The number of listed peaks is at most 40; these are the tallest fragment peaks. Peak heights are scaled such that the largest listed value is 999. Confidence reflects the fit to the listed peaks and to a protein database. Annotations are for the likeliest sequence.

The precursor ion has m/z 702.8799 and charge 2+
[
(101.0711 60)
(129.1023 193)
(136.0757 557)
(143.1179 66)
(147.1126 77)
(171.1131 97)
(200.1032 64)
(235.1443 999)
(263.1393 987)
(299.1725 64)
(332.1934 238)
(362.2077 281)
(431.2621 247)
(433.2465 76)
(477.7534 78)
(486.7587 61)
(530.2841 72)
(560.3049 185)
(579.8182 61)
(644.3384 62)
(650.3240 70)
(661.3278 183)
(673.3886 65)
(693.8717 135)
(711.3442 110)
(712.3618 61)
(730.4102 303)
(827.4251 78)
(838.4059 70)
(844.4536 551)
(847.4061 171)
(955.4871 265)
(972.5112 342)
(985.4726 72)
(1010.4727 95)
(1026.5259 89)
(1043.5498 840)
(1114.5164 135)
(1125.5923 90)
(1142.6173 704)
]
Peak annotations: 147.1126 [y1] | 332.1934 [y3] | 431.2621 [y4] | 560.3049 [y5] | 673.3886 [y6] | 730.4102 [y7] | 844.4536 [y8] | 972.5112 [y9] | 486.7587 [y9 2+] | 1043.5498 [y10] | 1142.6173 [y11] | 263.1393 [b2] | 362.2077 [b3] | 433.2465 [b4] | 129.1023 [y1-H2O] | 955.4871 [y9-NH3] | 477.7534 [y9-H2O 2+] | 1026.5259 [y10-NH3] | 1125.5923 [y11-NH3] | 235.1443 [a2] | 693.8717 [p-H2O 2+] | 143.1179 [int. VA-CO] | 171.1131 [int. VA] | 200.1032 [int. AQ] | 299.1725 [int. VAQ] | 101.0711 [imm(Q)] | 136.0757 [imm(Y)]
Suggested sequence: YVVAQNGLEVGQK (high)
Modifications: none | Chemical formula: C62H101N17O20 | Mass error: +3.1 ppm | Share of listed intensity explained: 86% | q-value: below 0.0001 | Observed mass: 1403.745 Da | Order taken from the database: Y1-V2, G11-Q12

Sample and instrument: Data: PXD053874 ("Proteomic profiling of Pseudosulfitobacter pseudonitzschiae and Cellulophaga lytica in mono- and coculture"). The study covers Cellulophaga lytica and Pseudosulfitobacter pseudonitzschiae. Sample conditions: material: cells from agar colonies; medium: RMAR agar (1.2% agar). The proteins were cleaved with trypsin. Run on Orbitrap Exploris 480, fragmented with HCD.